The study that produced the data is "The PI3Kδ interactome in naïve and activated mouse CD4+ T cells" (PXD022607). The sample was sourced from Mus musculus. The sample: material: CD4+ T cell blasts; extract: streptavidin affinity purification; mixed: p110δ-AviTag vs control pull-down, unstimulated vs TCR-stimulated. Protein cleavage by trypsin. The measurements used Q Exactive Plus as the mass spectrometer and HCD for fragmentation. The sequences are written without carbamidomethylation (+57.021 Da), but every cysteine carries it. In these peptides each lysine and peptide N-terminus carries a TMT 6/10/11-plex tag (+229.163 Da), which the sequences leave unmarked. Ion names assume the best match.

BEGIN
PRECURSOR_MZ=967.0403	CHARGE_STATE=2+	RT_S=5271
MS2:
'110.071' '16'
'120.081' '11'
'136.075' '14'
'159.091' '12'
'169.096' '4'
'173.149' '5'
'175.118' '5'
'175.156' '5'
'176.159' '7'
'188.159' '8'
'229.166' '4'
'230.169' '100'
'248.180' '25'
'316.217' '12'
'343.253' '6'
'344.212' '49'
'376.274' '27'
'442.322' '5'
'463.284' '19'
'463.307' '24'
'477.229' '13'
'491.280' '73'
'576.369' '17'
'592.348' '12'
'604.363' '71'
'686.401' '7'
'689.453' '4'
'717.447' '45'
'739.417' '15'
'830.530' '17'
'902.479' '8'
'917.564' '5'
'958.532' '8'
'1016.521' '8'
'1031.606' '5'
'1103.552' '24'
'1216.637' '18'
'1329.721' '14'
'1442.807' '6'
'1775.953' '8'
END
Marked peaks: y1 (376.274) | y2 (463.307) | y3 (592.348) | y4 (739.417) | y5 (902.479) | y6 (1016.521) | y7 (1103.552) | y8 (1216.637) | y9 (1329.721) | y10 (1442.807) | b1 (344.212) | b2 (491.280) | b3 (604.363) | b4 (717.447) | b5 (830.530) | b6 (917.564) | b7 (1031.606) | a1 (316.217) | a2 (463.284) | a3 (576.369) | a4 (689.453) | precursor-17(2+) (958.532) | immonium F (120.081) | immonium Y (136.075) | cleaved tag (230.169)
Best candidate: NFIIISNYFESK
Confidence: very strong
Molecular formula: C86[13C]8H143N17[15N]2O24 | Share of listed intensity explained: 82% | Cleavages seen: 11 of 11 | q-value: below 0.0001 | Neutral mass: 1932.066 Da